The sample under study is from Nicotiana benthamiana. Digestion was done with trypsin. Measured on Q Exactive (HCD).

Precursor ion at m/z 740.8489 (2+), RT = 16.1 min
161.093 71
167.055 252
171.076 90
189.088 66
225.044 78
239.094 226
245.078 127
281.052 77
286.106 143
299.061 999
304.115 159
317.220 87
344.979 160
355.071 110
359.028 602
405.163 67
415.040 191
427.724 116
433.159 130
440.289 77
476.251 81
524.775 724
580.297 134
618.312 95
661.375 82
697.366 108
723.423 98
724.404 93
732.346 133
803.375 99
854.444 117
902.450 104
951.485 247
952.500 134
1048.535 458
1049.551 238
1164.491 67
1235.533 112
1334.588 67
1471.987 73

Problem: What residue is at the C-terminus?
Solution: K, lysine.

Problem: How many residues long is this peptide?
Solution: Residues: 14.

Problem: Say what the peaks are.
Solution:
317.220,y3
618.312,y6
854.444,y8
427.724,y8++
951.485,y9
476.251,y9++
1048.535,y10
524.775,y10++
189.088,b2
304.115,b3
433.159,b4
1164.491,b11
1235.533,b12
1334.588,b13
580.297,y11-H2O++
171.076,b2-H2O
286.106,b3-H2O
161.093,a2
405.163,a4
732.346,p-NH3++
245.078,DE internal

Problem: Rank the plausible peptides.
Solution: STDEPPHVEGDAVK, confident

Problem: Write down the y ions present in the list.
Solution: y3, y6, y8, y9 and y10.

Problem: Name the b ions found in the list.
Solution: b2, b3, b4, b11, b12 and b13.